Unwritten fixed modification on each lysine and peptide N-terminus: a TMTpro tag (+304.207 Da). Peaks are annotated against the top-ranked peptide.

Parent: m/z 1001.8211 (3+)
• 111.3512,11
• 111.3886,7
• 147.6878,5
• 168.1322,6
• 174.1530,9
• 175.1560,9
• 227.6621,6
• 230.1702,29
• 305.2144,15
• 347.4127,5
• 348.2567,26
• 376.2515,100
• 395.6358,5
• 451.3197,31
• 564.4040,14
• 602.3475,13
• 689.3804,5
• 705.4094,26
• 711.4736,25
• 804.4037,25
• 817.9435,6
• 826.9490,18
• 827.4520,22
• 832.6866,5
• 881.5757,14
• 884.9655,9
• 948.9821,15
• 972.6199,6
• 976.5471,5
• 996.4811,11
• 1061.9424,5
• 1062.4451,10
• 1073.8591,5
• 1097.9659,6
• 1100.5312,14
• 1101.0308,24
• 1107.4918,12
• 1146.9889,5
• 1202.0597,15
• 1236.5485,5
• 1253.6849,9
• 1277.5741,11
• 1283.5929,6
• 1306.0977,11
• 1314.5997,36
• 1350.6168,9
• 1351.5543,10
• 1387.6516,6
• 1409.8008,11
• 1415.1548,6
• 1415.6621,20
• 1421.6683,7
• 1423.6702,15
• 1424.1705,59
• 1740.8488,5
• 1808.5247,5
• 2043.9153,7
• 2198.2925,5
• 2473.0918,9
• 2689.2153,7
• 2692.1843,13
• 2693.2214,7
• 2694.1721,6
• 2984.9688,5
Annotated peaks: 451.32 y1 +K, 564.40 y2 +L, 711.47 y3 +F, 881.58 y5 +AV, 1409.80 y9, 705.41 y9(2+), 826.95 y11(2+) +QD, 948.98 y13(2+) +ED, 1100.53 y16(2+) +MGD, 1314.60 y20(2+), 376.25 b1 +A, 602.35 b3 +PE, 689.38 b4 +S, 804.40 b5 +D, 1107.49 b8 +MGD, 1236.55 b9 +E, 1351.55 b10 +D, 1061.94 b16(2+), 1146.99 b18(2+) +AV, 817.94 y11-18(2+), 1306.10 y20-17(2+), 348.26 a1, 305.21 cleaved tag, 827.45 y11(2+) iso1, 1062.45 b16(2+) iso1, 1101.03 y16(2+) iso1
Proposed sequence: APESDMGDEDQDQERDAVFLK
Confidence: 0.99
Other candidates: none found
Molecular formula: C114[13C]14H201N29[15N]4O47S; Calculated mass: 3002.4424 Da; Error: -0.3 ppm; Matched intensity: 57%; Cleavages seen: 12 of 20; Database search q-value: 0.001; Source protein: Band 4.1-like protein 1 (Epb41l1, Q9Z2H5); Protein positions: 575-595; Protein's organism: Mus musculus; Neutral mass: 3002.441 Da; Order taken from the database: P2-E3, M6-D8, Q11-D12, Q13-D16, A17-V18

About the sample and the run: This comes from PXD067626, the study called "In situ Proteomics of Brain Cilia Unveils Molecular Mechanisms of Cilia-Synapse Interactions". Organism(s): Mus musculus. Sample details: extract: streptavidin-enriched biotinylated proteins; fraction: fraction 2. The peptides come from proteins digested with trypsin. These are HCD spectra.